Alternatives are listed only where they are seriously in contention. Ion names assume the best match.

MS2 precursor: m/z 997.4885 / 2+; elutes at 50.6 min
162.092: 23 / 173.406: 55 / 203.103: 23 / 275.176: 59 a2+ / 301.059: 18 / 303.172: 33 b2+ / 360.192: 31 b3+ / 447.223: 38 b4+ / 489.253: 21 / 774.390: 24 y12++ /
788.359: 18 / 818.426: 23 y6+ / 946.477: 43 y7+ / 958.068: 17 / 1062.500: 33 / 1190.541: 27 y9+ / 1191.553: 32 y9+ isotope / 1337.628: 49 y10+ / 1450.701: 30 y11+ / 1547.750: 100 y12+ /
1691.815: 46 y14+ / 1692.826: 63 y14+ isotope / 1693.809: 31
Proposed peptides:
* [Delta:H(2)C(2)]-IYGSPLFEDQGFLYYR, 80%

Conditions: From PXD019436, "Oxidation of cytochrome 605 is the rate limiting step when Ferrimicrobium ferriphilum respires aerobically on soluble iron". Biological source: Ferrimicrobium acidiphilum DSM 19497. The proteins were cleaved with trypsin. Data were collected with HCD fragmentation on Orbitrap Fusion.